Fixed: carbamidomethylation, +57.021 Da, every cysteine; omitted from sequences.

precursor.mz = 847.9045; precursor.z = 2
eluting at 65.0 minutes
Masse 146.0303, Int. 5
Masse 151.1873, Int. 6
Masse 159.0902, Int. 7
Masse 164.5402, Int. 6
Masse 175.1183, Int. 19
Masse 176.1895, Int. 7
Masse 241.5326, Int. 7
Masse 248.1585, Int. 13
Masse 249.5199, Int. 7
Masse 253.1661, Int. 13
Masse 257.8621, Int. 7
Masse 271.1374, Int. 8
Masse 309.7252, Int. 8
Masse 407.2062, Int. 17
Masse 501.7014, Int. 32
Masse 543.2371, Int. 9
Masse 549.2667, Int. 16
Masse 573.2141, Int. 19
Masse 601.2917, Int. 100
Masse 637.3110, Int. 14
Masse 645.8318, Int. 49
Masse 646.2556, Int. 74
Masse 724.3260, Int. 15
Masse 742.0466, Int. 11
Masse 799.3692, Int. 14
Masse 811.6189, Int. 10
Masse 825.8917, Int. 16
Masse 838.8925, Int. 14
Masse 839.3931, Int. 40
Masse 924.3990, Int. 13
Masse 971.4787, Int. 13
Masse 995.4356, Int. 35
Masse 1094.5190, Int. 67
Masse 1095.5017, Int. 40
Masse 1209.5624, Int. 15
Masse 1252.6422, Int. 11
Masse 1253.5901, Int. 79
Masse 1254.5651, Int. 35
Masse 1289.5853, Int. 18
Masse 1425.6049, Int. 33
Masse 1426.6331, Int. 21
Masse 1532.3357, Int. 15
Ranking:
#1 IRDTDVAAETSEMTR (99%)
Modified residues: none; Chemical formula: C67H115N21O28S; Monoisotopic mass: 1693.7941 Da; Mass error: +0.2 ppm; Backbone bonds with an ion: 8 of 14; Neutral mass: 1693.794 Da; Residues the ladder does not order: I1-R2, D3-T4, A8-E9, T10-E12, M13-T14
Ion assignments: 175.1183: y1, 253.1661: b2-NH3, 407.2062: y3, 601.2917: b5, 724.3260: y6, 838.8925: parent-H2O^2, 839.3931: parent-NH3^2, 924.3990: y8, 971.4787: b9, 995.4356: y9, 1094.5190: y10, 1209.5624: y11, 1425.6049: y13

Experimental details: Sample details: organism: Bdellovibrio bacteriovorus; material: cells; extract: whole cell extract; method: Q Exactive, HCD, 120 min gradient. Digestion enzyme: trypsin. Note that fragmentation was by HCD.